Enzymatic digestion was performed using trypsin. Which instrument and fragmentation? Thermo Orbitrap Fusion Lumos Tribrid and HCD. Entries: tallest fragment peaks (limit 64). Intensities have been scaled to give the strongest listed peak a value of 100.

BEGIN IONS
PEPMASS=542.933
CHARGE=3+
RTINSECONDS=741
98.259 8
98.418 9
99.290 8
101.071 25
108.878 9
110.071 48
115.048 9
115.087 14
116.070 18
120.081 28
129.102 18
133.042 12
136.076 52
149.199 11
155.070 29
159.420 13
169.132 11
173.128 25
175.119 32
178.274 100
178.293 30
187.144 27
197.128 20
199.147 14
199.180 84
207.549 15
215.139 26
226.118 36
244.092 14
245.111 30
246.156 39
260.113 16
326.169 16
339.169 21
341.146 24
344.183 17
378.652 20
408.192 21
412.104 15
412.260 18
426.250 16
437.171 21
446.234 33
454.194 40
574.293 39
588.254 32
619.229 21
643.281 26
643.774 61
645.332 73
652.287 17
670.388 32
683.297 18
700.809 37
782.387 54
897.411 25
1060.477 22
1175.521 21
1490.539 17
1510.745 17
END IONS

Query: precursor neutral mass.
Applying (m/z − 1.00728) × 3 yields 1625.777 Da.

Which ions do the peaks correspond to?
199.180 is a2, 645.332 is y6, 643.774 is y11-NH3^2+, 782.387 is y7, 136.076 is imm Y, 110.071 is imm H, 246.156 is y2, 574.293 is y5, 700.809 is y12^2+, 226.118 is internal-PQ, 446.234 is y4, 588.254 is y10^2+, 175.119 is y1, 643.281 is y11-H2O^2+, 897.411 is y8, 101.071 is imm Q, 341.146 is internal-PQD, 1060.477 is y9, 1175.521 is y10, 652.287 is y11^2+, 244.092 is internal-QD

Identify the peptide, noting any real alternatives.
ILPQDYDHAQAEAR
Certainty: confident, 99%
Alternatives: -